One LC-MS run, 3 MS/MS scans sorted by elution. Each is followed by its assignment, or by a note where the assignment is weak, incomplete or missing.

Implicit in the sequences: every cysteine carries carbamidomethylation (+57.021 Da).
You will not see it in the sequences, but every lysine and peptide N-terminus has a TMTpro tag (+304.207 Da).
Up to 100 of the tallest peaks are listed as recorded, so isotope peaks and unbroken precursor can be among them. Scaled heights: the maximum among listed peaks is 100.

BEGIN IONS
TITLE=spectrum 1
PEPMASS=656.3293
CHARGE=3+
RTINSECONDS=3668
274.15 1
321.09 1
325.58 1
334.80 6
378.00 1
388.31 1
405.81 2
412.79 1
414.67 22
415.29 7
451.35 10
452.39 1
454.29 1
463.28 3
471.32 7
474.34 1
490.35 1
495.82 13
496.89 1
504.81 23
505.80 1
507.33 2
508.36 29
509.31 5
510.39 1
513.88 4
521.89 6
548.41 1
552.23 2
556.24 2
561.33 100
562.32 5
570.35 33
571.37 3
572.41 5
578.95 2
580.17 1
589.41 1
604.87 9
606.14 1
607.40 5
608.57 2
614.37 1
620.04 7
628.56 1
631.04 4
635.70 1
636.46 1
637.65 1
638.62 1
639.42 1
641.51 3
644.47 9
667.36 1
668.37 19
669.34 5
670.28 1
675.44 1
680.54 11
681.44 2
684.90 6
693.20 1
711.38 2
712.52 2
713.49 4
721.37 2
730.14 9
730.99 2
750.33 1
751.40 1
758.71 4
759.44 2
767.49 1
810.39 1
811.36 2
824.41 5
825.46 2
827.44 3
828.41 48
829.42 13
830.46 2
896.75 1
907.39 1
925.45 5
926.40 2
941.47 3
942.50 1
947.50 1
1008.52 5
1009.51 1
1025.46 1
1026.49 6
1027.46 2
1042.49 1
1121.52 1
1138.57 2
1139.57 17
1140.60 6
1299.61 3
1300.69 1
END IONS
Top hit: N(+0.98)CMLTTICCGK (0.90)
Ion assignments: 451.35: y(1), 508.36: y(2), 668.37: y(3), 334.80: y(3)²⁺, 828.41: y(4), 414.67: y(4)²⁺, 941.47: y(5), 471.32: y(5)²⁺, 521.89: y(6)²⁺, 572.41: y(7)²⁺, 824.41: b(4), 925.45: b(5), 1026.49: b(6), 513.88: b(6)²⁺, 1139.57: b(7), 570.35: b(7)²⁺, 1299.61: b(8), 730.14: b(9)²⁺, 1008.52: b(6)-H2O, 504.81: b(6)-H2O²⁺, 561.33: b(7)-H2O²⁺, 452.39: y(1) 13C, 509.31: y(2) 13C, 669.34: y(3) 13C, 825.46: b(4) 13C, 829.42: y(4) 13C, 926.40: b(5) 13C, 942.50: y(5) 13C, 1009.51: b(6)-H2O 13C, 1027.46: b(6) 13C, 1140.60: b(7) 13C, 1300.69: b(8) 13C

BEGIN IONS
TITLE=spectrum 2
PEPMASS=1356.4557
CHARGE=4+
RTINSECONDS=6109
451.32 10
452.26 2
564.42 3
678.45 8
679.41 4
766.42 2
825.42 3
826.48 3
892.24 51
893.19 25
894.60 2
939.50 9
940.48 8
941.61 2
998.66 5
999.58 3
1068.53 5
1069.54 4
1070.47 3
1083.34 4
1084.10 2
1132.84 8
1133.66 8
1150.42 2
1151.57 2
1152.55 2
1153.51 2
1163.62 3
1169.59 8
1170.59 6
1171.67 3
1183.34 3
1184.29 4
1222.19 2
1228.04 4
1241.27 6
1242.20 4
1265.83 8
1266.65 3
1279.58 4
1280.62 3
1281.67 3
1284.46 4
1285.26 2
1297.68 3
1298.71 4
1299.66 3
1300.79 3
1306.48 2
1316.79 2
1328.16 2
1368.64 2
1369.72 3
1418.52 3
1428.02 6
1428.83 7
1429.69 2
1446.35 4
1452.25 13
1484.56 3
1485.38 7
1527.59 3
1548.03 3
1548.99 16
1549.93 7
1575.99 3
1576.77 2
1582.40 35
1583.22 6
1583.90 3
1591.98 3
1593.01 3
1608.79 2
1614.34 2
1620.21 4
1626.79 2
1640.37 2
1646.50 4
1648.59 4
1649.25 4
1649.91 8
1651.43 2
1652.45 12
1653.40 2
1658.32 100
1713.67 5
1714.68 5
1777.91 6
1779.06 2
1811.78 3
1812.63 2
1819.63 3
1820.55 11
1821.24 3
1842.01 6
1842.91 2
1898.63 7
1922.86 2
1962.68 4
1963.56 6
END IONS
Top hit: YQGLQQQEAKPDGLVTDSSAELQSLEQQLEEAQTENFNIK with an M+3 precursor (0.60) / YQGLQQQ(+0.98)EAKPDGLVTDSSAELQSLEQQLEEAQTENFNIK with an M+2 precursor (0.10) / YQGLQQ(+0.98)QEAKPDGLVTDSSAELQSLEQQLEEAQTENFNIK with an M+2 precursor (0.10)
The extra dalton could be deamidation or an isotope peak.
Ion assignments for the first candidate: 451.32: y(1), 564.42: y(2), 678.45: y(3), 825.42: y(4), 939.50: y(5), 1068.53: y(6), 1169.59: y(7), 1297.68: y(8), 1368.64: y(9), 1626.79: y(11), 1819.63: y(30)²⁺, 766.42: b(4), 892.24: b(10)²⁺, 1132.84: b(15)²⁺, 1591.98: b(24)²⁺, 1648.59: b(25)²⁺, 1151.57: y(7)-H2O, 452.26: y(1) 13C, 679.41: y(3) 13C, 1069.54: y(6) 13C, 1152.55: y(7)-H2O 13C, 1170.59: y(7) 13C

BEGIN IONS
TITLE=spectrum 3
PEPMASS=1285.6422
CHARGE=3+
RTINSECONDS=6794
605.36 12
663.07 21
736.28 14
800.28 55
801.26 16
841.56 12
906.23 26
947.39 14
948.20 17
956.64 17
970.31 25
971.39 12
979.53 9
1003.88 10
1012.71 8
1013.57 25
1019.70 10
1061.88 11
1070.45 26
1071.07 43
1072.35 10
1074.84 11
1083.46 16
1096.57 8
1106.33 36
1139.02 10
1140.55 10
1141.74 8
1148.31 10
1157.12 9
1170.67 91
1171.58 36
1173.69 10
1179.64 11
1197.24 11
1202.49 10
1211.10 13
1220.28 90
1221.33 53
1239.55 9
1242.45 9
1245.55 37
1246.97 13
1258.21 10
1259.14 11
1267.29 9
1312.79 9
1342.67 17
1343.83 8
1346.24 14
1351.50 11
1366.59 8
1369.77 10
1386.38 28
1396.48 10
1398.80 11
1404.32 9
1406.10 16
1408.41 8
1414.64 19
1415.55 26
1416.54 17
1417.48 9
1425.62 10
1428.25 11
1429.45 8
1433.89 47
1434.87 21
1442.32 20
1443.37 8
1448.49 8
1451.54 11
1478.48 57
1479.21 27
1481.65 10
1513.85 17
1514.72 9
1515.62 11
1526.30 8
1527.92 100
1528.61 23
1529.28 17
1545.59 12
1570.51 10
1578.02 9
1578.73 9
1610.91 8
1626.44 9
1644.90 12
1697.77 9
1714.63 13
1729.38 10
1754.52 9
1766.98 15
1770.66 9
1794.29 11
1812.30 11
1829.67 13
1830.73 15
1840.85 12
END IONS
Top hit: KMDLIDLEDETIDAEVMNSLAVTM(+15.99)DDFR with an M+1 precursor (0.99)
Ion assignments: 800.28: y(6), 970.31: y(8), 1083.46: y(9), 1415.55: y(12), 1714.63: y(15), 1829.67: y(16), 1096.57: b(4), 605.36: b(5)²⁺, 663.07: b(6)²⁺, 841.56: b(9)²⁺, 956.64: b(11)²⁺, 1106.33: b(14)²⁺, 1220.28: b(16)²⁺, 1342.67: b(18)²⁺, 1386.38: b(19)²⁺, 1478.48: b(21)²⁺, 1527.92: b(22)²⁺, 1766.98: b(26)²⁺, 1433.89: b(20)-H2O²⁺, 1170.67: b(15)²⁺ or y(10), 801.26: y(6) 13C, 971.39: y(8) 13C, 1416.54: y(12) 13C, 1830.73: y(16) 13C

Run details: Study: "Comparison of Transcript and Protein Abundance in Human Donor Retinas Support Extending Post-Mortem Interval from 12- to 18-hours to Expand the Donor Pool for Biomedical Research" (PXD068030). The biological material was derived from Homo sapiens. Sample conditions: material: retina (macular punch inferior to fovea); mixed in multiplex: post-mortem interval 12 h and 18 h, 7 donors; fraction: high pH fraction 24% acetonitrile. Digested with trypsin. Instrument: Orbitrap Eclipse, CID. Fragments were measured at unit resolution, so match them within 0.5 m/z.